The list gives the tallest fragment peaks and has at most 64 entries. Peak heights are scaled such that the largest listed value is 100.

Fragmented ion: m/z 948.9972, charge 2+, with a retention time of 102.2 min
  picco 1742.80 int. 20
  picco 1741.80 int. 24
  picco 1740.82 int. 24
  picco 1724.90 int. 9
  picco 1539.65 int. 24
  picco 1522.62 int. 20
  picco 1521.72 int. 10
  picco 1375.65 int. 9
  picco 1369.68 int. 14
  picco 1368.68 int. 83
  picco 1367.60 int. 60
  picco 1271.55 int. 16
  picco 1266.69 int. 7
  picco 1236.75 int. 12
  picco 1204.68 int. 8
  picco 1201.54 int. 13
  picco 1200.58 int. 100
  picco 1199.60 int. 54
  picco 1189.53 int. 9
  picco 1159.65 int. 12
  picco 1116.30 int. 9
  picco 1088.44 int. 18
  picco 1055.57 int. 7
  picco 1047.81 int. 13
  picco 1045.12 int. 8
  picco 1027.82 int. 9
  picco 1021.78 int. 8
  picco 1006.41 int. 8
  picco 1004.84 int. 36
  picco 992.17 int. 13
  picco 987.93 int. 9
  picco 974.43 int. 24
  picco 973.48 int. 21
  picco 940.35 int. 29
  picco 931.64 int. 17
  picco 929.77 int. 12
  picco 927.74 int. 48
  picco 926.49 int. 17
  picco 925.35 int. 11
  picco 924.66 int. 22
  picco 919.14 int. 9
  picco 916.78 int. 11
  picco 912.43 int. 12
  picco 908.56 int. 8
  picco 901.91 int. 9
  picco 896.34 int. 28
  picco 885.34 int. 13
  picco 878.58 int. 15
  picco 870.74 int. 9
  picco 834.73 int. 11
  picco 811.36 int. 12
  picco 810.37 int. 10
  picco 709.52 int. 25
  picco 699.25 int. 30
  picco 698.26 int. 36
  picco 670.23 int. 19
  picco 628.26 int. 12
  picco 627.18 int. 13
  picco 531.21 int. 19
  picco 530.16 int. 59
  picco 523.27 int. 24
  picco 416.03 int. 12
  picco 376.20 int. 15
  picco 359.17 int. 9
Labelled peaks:
  376.20 y1
  523.27 y2
  709.52 y3
  810.37 y4
  973.48 y5
  1199.60 y7
  1367.60 y9
  359.17 b1
  416.03 b2
  530.16 b3
  627.18 b4
  698.26 b5
  1521.72 b11
  670.23 a5
  531.21 b3 M+1
Best hit: (tmt)-EGNPAPEYTWFK(tmt)
Estimated confidence: firm, 99%
Modifications: a TMT 6/10/11-plex tag on the N-terminus and a TMT 6/10/11-plex tag on K12
Chemical formula: C84[13C]8H131N17[15N]2O24
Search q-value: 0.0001
Measured neutral mass: 1895.980 Da
Residues whose order the peaks leave open: P6-E7

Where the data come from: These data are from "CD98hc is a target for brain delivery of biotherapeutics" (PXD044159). Derived from Homo sapiens. Peptides were generated by digestion with trypsin. MS instrument: Orbitrap Fusion | fragmentation: CID. The fragment scans are low resolution (about ±0.5 m/z).